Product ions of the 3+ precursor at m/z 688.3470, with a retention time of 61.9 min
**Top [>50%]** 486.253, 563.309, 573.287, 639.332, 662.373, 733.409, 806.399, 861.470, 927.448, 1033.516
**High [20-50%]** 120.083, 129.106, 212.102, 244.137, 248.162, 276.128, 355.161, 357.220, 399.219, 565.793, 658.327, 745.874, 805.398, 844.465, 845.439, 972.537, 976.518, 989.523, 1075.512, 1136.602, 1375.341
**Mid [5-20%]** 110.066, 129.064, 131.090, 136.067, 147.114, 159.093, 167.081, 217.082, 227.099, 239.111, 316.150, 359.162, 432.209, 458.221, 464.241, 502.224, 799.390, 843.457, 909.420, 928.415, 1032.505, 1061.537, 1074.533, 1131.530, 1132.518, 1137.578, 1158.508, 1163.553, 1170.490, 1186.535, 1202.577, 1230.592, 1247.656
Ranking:
1) DKIESPEQFQQAVDTVTK, firm
Elemental formula: C89H143N23O33
Error: -1.3 ppm
Intensity explained: 46%
Measured neutral mass: 2062.019 Da
Fragment assignments: 147.11 y1, 248.16 y2, 563.31 y5, 662.37 y6, 733.41 y7, 861.47 y8, 989.52 y9, 1136.60 y10, 745.87 y13^2, 357.22 b3, 486.25 b4, 573.29 b5, 799.39 b7, 927.45 b8, 1202.58 b10, 843.46 y8-18, 227.10 b2-17, 909.42 b8-18, 217.08 internal-ES, 316.15 internal-VDT, 355.16 internal-PEQ, 120.08 immonium F

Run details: Sample details: organism: Physcomitrella patens. Protein cleavage by trypsin. Run on TripleTOF 5600.